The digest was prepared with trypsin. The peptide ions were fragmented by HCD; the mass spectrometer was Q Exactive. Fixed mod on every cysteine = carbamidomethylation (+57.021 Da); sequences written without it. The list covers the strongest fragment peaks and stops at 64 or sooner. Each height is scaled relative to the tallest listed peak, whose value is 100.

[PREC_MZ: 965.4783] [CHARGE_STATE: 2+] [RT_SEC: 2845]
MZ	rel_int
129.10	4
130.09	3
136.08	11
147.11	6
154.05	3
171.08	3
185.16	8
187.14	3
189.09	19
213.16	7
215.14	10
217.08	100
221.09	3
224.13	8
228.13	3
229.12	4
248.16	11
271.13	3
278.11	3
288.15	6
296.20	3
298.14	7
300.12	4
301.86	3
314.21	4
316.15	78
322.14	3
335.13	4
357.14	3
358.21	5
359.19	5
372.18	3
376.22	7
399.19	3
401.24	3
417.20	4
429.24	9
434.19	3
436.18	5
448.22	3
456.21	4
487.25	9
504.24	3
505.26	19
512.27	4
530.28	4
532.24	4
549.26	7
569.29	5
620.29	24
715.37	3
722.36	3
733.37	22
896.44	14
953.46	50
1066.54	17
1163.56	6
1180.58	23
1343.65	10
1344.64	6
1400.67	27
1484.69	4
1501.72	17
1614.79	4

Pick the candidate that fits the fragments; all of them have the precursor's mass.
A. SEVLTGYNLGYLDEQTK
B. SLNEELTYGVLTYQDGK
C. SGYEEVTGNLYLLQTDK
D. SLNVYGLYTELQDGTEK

Choice A, SEVLTGYNLGYLDEQTK. How many b and y ions match? 18 for A, 1 for B, 1 for C and 1 for D.

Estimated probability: 0.99
Peak assignments: 129.10 [y1-H2O]; 130.09 [y1-NH3]; 136.08 [Imm-Y]; 147.11 [y1]; 185.16 [internal-VL-CO]; 187.14 [internal-LT-CO]; 189.09 [a2]; 213.16 [internal-VL]; 215.14 [internal-LT]; 217.08 [b2]; 221.09 [internal-GY]; 228.13 [internal-NL]; 229.12 [internal-EV]; 248.16 [y2]; 278.11 [internal-YN]; 288.15 [a3]; 296.20 [internal-VLT-H2O]; 298.14 [b3-H2O]; 314.21 [internal-VLT]; 316.15 [b3]; 322.14 [internal-TGY]; 335.13 [internal-GYN]; 358.21 [y3-H2O]; 359.19 [y3-NH3]; 376.22 [y3]; 401.24 [a4]; 429.24 [b4]; 448.22 [internal-GYNL]; 487.25 [y4-H2O]; 505.26 [y4]; 512.27 [b5-H2O]; 530.28 [b5]; 569.29 [b6-H2O]; 620.29 [y5]; 715.37 [y6-H2O]; 733.37 [y6]; 896.44 [y7]; 953.46 [y8]; 1066.54 [y9]; 1163.56 [y10-NH3]; 1180.58 [y10]; 1343.65 [y11]; 1400.67 [y12]; 1484.69 [y13-NH3]; 1501.72 [y13]; 1614.79 [y14]